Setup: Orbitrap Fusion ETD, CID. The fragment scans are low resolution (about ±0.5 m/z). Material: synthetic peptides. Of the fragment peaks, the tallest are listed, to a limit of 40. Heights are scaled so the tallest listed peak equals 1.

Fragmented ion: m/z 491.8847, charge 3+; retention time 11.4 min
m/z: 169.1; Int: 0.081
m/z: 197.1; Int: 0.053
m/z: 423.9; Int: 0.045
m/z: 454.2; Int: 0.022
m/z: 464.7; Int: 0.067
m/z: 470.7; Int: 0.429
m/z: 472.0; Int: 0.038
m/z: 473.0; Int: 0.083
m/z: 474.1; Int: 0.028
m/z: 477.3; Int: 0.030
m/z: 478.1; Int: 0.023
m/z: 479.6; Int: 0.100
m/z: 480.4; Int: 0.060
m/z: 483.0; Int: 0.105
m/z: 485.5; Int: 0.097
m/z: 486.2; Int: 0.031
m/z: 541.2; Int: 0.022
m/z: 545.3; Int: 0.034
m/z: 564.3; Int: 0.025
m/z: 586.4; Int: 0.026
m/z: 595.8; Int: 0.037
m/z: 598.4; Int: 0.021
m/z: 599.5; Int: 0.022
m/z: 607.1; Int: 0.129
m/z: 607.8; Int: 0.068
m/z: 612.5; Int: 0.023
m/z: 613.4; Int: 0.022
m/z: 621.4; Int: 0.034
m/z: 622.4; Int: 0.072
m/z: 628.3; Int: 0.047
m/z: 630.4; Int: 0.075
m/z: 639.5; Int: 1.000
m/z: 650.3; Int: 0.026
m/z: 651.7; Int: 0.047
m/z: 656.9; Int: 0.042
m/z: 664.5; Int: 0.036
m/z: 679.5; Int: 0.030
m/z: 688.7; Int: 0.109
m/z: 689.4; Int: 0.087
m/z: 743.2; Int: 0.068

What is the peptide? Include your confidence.
PVSTSMKDSSC(cam)M(ox)K
Confidence in the match: very strong, 99%

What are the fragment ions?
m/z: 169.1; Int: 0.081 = a2+
m/z: 197.1; Int: 0.053 = b2+
m/z: 423.9; Int: 0.045 = b8++
m/z: 454.2; Int: 0.022 = unknown
m/z: 464.7; Int: 0.067 = unknown
m/z: 470.7; Int: 0.429 = unknown
m/z: 472.0; Int: 0.038 = unknown
m/z: 473.0; Int: 0.083 = unknown
m/z: 474.1; Int: 0.028 = unknown
m/z: 477.3; Int: 0.030 = unknown
m/z: 478.1; Int: 0.023 = unknown
m/z: 479.6; Int: 0.100 = unknown
m/z: 480.4; Int: 0.060 = unknown
m/z: 483.0; Int: 0.105 = unknown
m/z: 485.5; Int: 0.097 = unknown
m/z: 486.2; Int: 0.031 = unknown
m/z: 541.2; Int: 0.022 = y4+
m/z: 545.3; Int: 0.034 = y9++
m/z: 564.3; Int: 0.025 = unknown
m/z: 586.4; Int: 0.026 = unknown
m/z: 595.8; Int: 0.037 = y10++
m/z: 598.4; Int: 0.021 = unknown
m/z: 599.5; Int: 0.022 = unknown
m/z: 607.1; Int: 0.129 = unknown
m/z: 607.8; Int: 0.068 = unknown
m/z: 612.5; Int: 0.023 = unknown
m/z: 613.4; Int: 0.022 = unknown
m/z: 621.4; Int: 0.034 = unknown
m/z: 622.4; Int: 0.072 = unknown
m/z: 628.3; Int: 0.047 = y5+
m/z: 630.4; Int: 0.075 = unknown
m/z: 639.5; Int: 1.000 = y11++
m/z: 650.3; Int: 0.026 = unknown
m/z: 651.7; Int: 0.047 = unknown
m/z: 656.9; Int: 0.042 = unknown
m/z: 664.5; Int: 0.036 = b12++
m/z: 679.5; Int: 0.030 = unknown
m/z: 688.7; Int: 0.109 = y12++
m/z: 689.4; Int: 0.087 = unknown
m/z: 743.2; Int: 0.068 = y6+

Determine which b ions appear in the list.
b2, b8 and b12.

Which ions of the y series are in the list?
y4, y5, y6, y9, y10, y11 and y12.

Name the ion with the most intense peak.
mz=639.5; ion=y11++; description=the last 11 residues (STSMKDSSCMK), charge 2+

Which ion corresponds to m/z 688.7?
m/z 688.7, ion y12++, the last 12 residues (VSTSMKDSSCMK), charge 2+.